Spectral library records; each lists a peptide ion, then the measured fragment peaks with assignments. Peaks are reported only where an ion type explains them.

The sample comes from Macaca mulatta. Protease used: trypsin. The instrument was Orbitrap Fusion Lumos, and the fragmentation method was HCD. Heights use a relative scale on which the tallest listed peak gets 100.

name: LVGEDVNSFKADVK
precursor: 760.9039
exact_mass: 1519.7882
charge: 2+
mzs: [129.102,130.086,147.113,159.076,185.165,187.071,202.083,213.160,228.171,246.182,270.182,302.099,361.209,414.235,432.245,536.768,553.282,560.344,626.312,654.828,704.361,707.404,794.442,891.453,908.484,1007.547,1122.575,1251.627,1275.623,1290.623,1308.646]
intensities: [30.2,9.0,22.6,5.4,100.0,6.5,3.8,33.1,4.5,45.1,13.0,15.9,4.3,5.8,9.3,4.2,4.1,12.9,4.9,27.3,10.5,9.5,16.3,5.9,36.1,14.0,19.4,6.2,15.7,6.0,68.1]
assignment: ["y1-H2O+","y1-NH3+","y1+","internal GE-CO","a2+","internal GE","internal NS","b2+","y2-H2O+","y2+","b3+","internal GED","y3+","y4-H2O+","y4+","b10-NH3++","y10-NH3++","y5+","y11++","y12++","y13++","y6+","y7+","y8-NH3+","y8+","y9+","y10+","y11+","b12+","y12-H2O+","y12+"]
Confidence: 99%

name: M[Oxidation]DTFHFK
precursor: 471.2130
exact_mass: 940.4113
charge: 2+
mzs: [110.071,120.081,129.102,130.086,147.113,199.071,245.058,257.139,263.069,276.171,285.135,294.182,331.178,364.116,368.171,386.183,431.241,432.202,439.215,501.214,511.192,578.309,584.248,661.343,679.358,776.367,794.384]
intensities: [70.8,69.0,78.6,40.4,85.0,31.5,8.7,18.5,47.6,13.9,53.2,100.0,10.1,11.0,12.8,34.3,58.6,12.2,77.6,16.7,12.8,53.5,22.0,19.3,77.8,11.9,59.8]
assignment: ["imm H","imm F","y1-H2O+","y1-NH3+","y1+","b2-CH4SO+","b2-H2O+","internal FH-CO","b2+","y2-H2O+","internal FH","y2+","y5-H2O++","b3+","internal TFH-H2O","internal TFH","y3+","internal FHF","precursor-CH4SO++","internal DTFH","b4+","y4+","b5-CH4SO+","y5-H2O+","y5+","y6-H2O+","y6+"]
Confidence: 99%